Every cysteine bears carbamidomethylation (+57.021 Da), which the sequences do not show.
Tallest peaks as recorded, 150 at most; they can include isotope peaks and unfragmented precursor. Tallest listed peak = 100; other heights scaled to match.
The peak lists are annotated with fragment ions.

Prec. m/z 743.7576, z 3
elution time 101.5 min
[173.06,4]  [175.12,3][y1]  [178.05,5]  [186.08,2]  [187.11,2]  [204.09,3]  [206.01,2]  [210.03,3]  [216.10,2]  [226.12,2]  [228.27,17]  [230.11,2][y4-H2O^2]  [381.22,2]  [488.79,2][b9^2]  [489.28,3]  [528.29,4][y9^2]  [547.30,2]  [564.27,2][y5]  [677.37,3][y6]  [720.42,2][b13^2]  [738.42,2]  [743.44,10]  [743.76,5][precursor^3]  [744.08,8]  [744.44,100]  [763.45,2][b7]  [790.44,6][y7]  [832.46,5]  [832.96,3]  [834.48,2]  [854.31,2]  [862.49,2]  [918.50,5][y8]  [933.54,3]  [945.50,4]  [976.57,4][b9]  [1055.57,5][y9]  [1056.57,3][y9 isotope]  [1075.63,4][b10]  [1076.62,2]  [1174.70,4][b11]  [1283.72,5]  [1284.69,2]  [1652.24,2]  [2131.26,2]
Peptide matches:
1) APIRPDIVNVVHQLISTNSR [probable, 90%]
Modified residues: none; Error: +5.4 ppm; Protein: 60S ribosomal protein L4 (DBV15_00786, A0A4S2KKB3)

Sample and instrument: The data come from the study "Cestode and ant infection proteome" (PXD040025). Sample origin: Temnothorax nylanderi. Proteolytic enzyme: trypsin. Tandem mass spectra were obtained on Q Exactive HF by means of HCD fragmentation.